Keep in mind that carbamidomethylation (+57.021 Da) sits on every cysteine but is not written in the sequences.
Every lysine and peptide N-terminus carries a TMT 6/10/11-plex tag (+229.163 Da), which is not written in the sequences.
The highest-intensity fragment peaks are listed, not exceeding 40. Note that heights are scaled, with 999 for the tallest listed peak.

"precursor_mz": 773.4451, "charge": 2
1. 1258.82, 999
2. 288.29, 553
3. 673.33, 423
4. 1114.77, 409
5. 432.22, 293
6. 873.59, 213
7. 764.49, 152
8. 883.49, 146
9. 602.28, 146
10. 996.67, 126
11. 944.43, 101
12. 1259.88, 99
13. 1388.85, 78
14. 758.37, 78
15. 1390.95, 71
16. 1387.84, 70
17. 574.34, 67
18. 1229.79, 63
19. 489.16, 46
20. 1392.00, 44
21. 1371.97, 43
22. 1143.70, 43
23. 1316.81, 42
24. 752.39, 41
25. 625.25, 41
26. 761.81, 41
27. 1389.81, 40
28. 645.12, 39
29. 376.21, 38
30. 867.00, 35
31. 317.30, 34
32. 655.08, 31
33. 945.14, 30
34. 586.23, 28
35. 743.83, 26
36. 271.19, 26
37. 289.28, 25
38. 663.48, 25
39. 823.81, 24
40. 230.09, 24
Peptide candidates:
* SDGLAPIIFDLR (99%)
Chemical formula: C68[13C]4H117N16[15N]O20 | Matched intensity: 85% | Bonds covered: 10 of 11 | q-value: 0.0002 | From protein: Uncharacterized protein (PAPYR_5842, A0ABQ8UM70) | Residues: 184-195 | Observed mass: 1544.876 Da
Fragment annotation: y2-NH3 at 271.19; y2 at 288.29; b1 at 317.30; b2 at 432.22; b3 at 489.16; a4 at 574.34; b4 at 602.28; y5 at 663.48; b5 at 673.33; b6-H2O at 752.39; y6-H2O at 758.37; p-H2O++ at 764.49; y7 at 873.59; b7 at 883.49; y8 at 944.43; b8 at 996.67; y10 at 1114.77; b9 at 1143.70; y11 at 1229.79; b10 at 1258.82; b10 isotope at 1259.88; b11 at 1371.97

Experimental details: In terms of species, the sample is from Paratrimastix pyriformis. Conditions of this sample: material: cells; tmt channels: differential centrifugation subcellular fractions (LOPIT). Proteins were digested with trypsin. MS instrument: Orbitrap Fusion | fragmentation: CID. Low-resolution MS/MS; allow 0.5 m/z on fragment masses.